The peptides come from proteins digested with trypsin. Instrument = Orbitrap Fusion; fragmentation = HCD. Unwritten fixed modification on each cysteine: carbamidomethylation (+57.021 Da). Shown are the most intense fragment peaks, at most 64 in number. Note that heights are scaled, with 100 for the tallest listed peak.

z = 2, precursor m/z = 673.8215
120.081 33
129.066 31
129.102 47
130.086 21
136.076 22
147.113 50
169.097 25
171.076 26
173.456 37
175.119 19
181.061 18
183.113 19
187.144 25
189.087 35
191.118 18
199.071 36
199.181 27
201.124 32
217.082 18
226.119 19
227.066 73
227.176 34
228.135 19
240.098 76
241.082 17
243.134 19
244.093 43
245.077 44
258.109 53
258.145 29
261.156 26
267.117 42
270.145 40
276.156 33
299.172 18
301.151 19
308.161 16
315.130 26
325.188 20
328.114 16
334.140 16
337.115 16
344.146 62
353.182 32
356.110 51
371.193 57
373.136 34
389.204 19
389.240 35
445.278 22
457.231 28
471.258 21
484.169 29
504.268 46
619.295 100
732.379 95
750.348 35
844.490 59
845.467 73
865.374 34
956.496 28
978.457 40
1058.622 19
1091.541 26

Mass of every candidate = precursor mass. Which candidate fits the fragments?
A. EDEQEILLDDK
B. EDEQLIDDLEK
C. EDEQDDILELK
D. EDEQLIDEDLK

Option B: EDEQLIDDLEK.

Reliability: 99%
Peak identities: {"y1-H2O+": 129.102, "y1-NH3+": 130.086, "y1+": 147.113, "a2+": 217.082, "b2-H2O+": 227.066, "b2+": 245.077, "y2-H2O+": 258.145, "y2+": 276.156, "int. IDD": 344.146, "int. EQL-H2O": 353.182, "b3-H2O+": 356.110, "int. EQL": 371.193, "int. DEQ": 373.136, "y3+": 389.240, "int. LIDD": 457.231, "b4-H2O+": 484.169, "y4+": 504.268, "y5+": 619.295, "y6+": 732.379, "y7+": 845.467, "y8-NH3+": 956.496}
Looks chimeric with: STVTIGLTQALNK, 2+, precursor 673.39. Ions: b2+ 189.087, y2+ 261.156, b4+ 389.204, y4+ 445.278, y8+ 844.490, y10+ 1058.622